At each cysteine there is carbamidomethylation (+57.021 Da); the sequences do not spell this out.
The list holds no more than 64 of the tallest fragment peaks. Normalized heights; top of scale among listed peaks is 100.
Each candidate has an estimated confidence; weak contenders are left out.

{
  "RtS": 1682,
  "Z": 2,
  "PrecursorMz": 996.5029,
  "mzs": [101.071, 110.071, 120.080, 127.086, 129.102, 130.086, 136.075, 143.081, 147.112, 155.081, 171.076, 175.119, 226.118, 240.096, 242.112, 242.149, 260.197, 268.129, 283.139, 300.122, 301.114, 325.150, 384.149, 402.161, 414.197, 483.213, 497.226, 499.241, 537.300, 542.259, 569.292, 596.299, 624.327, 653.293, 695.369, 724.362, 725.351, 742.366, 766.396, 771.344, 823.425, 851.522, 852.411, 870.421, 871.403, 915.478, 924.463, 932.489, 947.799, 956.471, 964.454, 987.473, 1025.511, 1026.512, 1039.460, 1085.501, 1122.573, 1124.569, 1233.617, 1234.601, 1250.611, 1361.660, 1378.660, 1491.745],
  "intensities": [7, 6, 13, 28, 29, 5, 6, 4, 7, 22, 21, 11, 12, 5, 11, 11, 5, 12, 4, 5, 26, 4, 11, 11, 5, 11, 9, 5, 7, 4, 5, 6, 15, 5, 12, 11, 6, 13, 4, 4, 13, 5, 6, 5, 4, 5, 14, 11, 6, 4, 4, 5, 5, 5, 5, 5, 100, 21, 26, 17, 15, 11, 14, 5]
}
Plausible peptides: {"VTN(+0.98)GQLQQPTTGAASGGYIK": 0.85, "VTNGQ(+0.98)LQQPTTGAASGGYIK": 0.15}
Positional isomers that this scan does not fully resolve.
Precursor error: -2.4 ppm
Explained intensity: 62%
Bond coverage: 13 of 19
Species: Homo sapiens
Measured neutral mass: 1990.991 Da
Residues the ladder does not order: V1-Q5, G16-Y18
Explained peaks, assuming the first: y1 at 147.112, y2 at 260.197, y5 at 537.300, y6 at 624.327, y7 at 695.369, y8 at 766.396, y9 at 823.425, y10 at 924.463, y11 at 1025.511, y12 at 1122.573, y13 at 1250.611, y14 at 1378.660, y15 at 1491.745, b7 at 742.366, b8 at 870.421, y1-H2O at 129.102, y1-NH3 at 130.086, y13-NH3 at 1233.617, y14-NH3 at 1361.660, b5-H2O at 483.213, b6-H2O at 596.299, b7-H2O at 724.362, b7-NH3 at 725.351, b8-H2O at 852.411, precursor-H2O^2 at 987.473, AA internal at 143.081, QP internal at 226.118, QL internal at 242.149, N(+0.98)GQ internal at 301.114, TN(+0.98)GQ internal at 402.161, N(+0.98)GQL internal at 414.197, Imm-Q at 101.071, Imm-Y at 136.075, y11 isotope at 1026.512

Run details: Species: Homo sapiens. Experimental condition: run type: fraction series; strain: MHCC97H; material: cells; health: hepatocellular carcinoma; method: Q Exactive, data-dependent LC-MS/MS. Note that fragmentation was by HCD.